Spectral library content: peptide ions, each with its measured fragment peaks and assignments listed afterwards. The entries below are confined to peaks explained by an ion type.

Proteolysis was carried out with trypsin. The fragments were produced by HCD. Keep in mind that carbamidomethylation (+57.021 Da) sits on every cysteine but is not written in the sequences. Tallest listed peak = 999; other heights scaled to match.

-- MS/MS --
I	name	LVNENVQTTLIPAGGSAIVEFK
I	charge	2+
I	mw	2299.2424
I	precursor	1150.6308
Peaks
m/z 185.16: 27 <a_2>
m/z 213.16: 34 <b_2>
m/z 214.12: 24 <VN internal>
m/z 244.09: 85 <NE internal>
m/z 283.14: 24 <PAGG internal>
m/z 294.18: 57 <y_2>
m/z 327.20: 55 <b_3>
m/z 343.16: 35 <VNE internal>
m/z 358.14: 80 <NEN internal>
m/z 370.17: 28 <PAGGS internal>
m/z 405.21: 31 <y_3-H2O>
m/z 441.21: 79 <PAGGSA internal>
m/z 456.24: 40 <b_4>
m/z 457.20: 89 <VNEN internal>
m/z 522.29: 100 <y_4>
m/z 553.26: 57 <b_5-NH3>
m/z 570.29: 82 <b_5>
m/z 652.33: 74 <b_6-NH3>
m/z 669.36: 130 <b_6>
m/z 706.41: 39 <y_6>
m/z 780.38: 33 <b_7-NH3>
m/z 793.45: 24 <y_7>
m/z 797.42: 25 <b_7>
m/z 850.46: 27 <y_8>
m/z 881.44: 25 <b_8-NH3>
m/z 898.46: 22 <b_8>
m/z 907.49: 84 <y_9>
m/z 981.50: 33 <b_9-H2O>
m/z 1057.56: 44 <y_11-H2O>
m/z 1075.58: 999 <y_11>
m/z 1094.59: 46 <b_10-H2O>
m/z 1112.59: 25 <b_10>
m/z 1188.66: 203 <y_12>
m/z 1208.65: 24 <b_11-NH3>
m/z 1301.75: 77 <y_13>
m/z 1402.79: 80 <y_14>
m/z 1403.79: 98 <y_14 13C>
m/z 1503.84: 102 <y_15>
m/z 1631.91: 75 <y_16>
m/z 1632.90: 86 <y_16 13C>
m/z 1730.98: 22 <y_17>
Certainty: 99%

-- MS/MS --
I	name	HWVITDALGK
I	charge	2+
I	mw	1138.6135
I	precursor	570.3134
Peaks
m/z 147.11: 780 <y_1>
m/z 159.09: 175 <W immonium>
m/z 186.12: 322 <y_2-H2O>
m/z 204.13: 848 <y_2>
m/z 242.15: 295 <ALG internal>
m/z 296.15: 924 <a_2>
m/z 317.22: 314 <y_3>
m/z 324.14: 999 <b_2>
m/z 388.25: 397 <y_4>
m/z 405.21: 147 <b_3-H2O>
m/z 423.22: 170 <b_3>
m/z 717.41: 463 <y_7>
m/z 752.37: 146 <b_6>
m/z 798.47: 101 <y_8-H2O>
m/z 816.48: 763 <y_8>
m/z 823.41: 304 <b_7>
m/z 1002.57: 431 <y_9>
Certainty: 99%

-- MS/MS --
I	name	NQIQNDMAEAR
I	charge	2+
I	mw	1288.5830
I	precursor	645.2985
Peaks
m/z 175.12: 131 <y_1>
m/z 201.09: 23 <AE internal>
m/z 215.11: 49 <a_2>
m/z 225.10: 22 <b_2-H2O>
m/z 226.08: 431 <b_2-NH3>
m/z 243.11: 999 <b_2>
m/z 246.16: 298 <y_2>
m/z 339.16: 52 <b_3-NH3>
m/z 356.19: 270 <b_3>
m/z 375.20: 47 <y_3>
m/z 446.24: 111 <y_4>
m/z 577.28: 365 <y_5>
m/z 579.27: 42 <y_10-H2O^2>
m/z 692.31: 220 <y_6>
m/z 806.34: 657 <y_7>
m/z 916.39: 172 <y_8-H2O>
m/z 917.38: 343 <y_8-NH3>
m/z 934.40: 961 <y_8>
m/z 1047.49: 826 <y_9>
m/z 1158.53: 44 <y_10-NH3>
Certainty: 99%

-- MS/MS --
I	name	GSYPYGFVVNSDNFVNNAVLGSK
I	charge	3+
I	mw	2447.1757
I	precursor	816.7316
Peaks
m/z 147.11: 206 <y_1>
m/z 290.11: 233 <b_3-H2O>
m/z 291.17: 406 <y_3>
m/z 300.13: 160 <NNA internal>
m/z 318.14: 236 <PYG internal>
m/z 399.20: 131 <VNNA internal>
m/z 404.25: 639 <y_4>
m/z 431.15: 106 <NSDN internal>
m/z 465.21: 304 <PYGF internal>
m/z 503.32: 230 <y_5>
m/z 550.23: 123 <b_5-H2O>
m/z 564.28: 305 <PYGFV internal>
m/z 574.36: 250 <y_6>
m/z 663.35: 198 <PYGFVV internal>
m/z 688.40: 208 <y_7>
m/z 802.44: 999 <y_8>
m/z 901.51: 725 <y_9>
m/z 1048.58: 161 <y_10>
m/z 1162.62: 136 <y_11>
m/z 1478.71: 126 <y_14>
m/z 1479.73: 138 <y_14 13C>
Certainty: 99%